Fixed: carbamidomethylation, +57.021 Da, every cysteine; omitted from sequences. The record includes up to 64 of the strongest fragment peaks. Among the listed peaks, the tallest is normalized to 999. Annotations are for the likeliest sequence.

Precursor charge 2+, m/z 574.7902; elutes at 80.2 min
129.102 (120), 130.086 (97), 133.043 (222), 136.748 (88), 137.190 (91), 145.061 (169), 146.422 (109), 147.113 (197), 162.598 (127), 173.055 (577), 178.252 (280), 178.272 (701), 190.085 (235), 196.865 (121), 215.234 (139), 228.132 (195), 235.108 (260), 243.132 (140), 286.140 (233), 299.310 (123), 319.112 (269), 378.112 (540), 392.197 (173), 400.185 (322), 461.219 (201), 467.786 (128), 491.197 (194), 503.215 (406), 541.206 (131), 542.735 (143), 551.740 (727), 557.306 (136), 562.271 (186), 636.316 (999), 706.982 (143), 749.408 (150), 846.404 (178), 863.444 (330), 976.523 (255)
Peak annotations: 636.32 is y6+; 173.06 is b1+; 863.44 is y8+; 400.19 is b3+; 976.52 is y9+; 286.14 is b2+; 147.11 is y1+; 392.20 is y4+; 145.06 is a1+; 749.41 is y7+; 129.10 is y1-H2O+; 130.09 is y1-NH3+
Sequence: [+43.0058]-ELNLPFGGMK
Probability: 90%
Elemental formula: C51H81N13O15S
Mass error: -3.2 ppm
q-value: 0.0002
Measured neutral mass: 1147.566 Da
Residues whose order the peaks leave open: P5-F6, G7-M9

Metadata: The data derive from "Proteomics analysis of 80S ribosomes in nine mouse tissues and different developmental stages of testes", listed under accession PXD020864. The analysed material came from Mus musculus. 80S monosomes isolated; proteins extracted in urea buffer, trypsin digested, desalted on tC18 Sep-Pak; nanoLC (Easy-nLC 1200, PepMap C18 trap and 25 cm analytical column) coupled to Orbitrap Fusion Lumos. Conditions of this sample: material: kidney; time: adult; extract: 80S ribosome (monosome) proteins. Digest: trypsin. MS instrument: Orbitrap Fusion Lumos | fragmentation: HCD.